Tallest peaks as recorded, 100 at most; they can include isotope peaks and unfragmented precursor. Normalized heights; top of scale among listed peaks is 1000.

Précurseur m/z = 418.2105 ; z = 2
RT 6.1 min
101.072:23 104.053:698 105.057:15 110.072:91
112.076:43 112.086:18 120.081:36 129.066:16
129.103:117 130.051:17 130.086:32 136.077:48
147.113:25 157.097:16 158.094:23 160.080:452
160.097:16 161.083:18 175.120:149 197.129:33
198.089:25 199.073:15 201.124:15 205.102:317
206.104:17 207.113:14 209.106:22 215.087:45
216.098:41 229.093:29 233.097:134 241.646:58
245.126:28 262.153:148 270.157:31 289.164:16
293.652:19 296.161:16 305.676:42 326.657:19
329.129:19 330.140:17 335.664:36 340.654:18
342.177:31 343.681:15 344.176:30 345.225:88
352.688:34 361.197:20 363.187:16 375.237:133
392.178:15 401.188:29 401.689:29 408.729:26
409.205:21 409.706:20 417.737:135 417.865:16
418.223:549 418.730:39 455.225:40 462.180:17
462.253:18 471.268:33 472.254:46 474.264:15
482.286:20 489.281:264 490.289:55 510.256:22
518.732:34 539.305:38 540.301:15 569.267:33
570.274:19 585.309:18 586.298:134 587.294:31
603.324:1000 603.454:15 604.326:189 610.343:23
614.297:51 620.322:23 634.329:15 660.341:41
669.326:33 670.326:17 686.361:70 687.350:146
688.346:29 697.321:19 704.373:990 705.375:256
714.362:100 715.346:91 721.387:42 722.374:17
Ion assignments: 175.12 [y1]; 262.15 [y2]; 375.24 [y3]; 489.28 [y4]; 603.32 [y5]; 704.37 [y6]; 352.69 [y6++]; 233.10 [b2]; 158.09 [y1-NH3]; 245.13 [y2-NH3]; 471.27 [y4-H2O]; 472.25 [y4-NH3]; 585.31 [y5-H2O]; 586.30 [y5-NH3]; 293.65 [y5-NH3++]; 686.36 [y6-H2O]; 687.35 [y6-NH3]; 343.68 [y6-H2O++]; 344.18 [y6-NH3++]; 215.09 [b2-H2O]; 329.13 [b3-H2O]; 205.10 [a2]; 409.21 [parent-H2O++]; 198.09 [internal-TN-H2O]; 201.12 [internal-LS]; 216.10 [internal-TN]; 229.09 [internal-NN]; 330.14 [internal-TNN]; 342.18 [internal-NNL]; 104.05 [imm. M]; 112.09 [imm. R-NH3]; 105.06 [imm. M isotope]; 206.10 [a2 isotope]; 409.71 [parent-H2O++ isotope]; 604.33 [y5 isotope]; 705.38 [y6 isotope]
Proposed peptide: MTNNLSR - near certain, 99%
PTMs: none
Backbone bonds with an ion: 6 of 6
Protein match: FlxA-like protein (DEACI_2792, A0A8S0Y4X2)
Species: Acididesulfobacillus acetoxydans
Order not fixed by the main ion series: none

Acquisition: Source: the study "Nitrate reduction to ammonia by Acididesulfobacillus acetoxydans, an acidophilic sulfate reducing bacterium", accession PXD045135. organism=Acididesulfobacillus acetoxydans. Enzymatic digestion was performed using trypsin. Spectra were acquired by HCD fragmentation; the instrument was Orbitrap Exploris 480.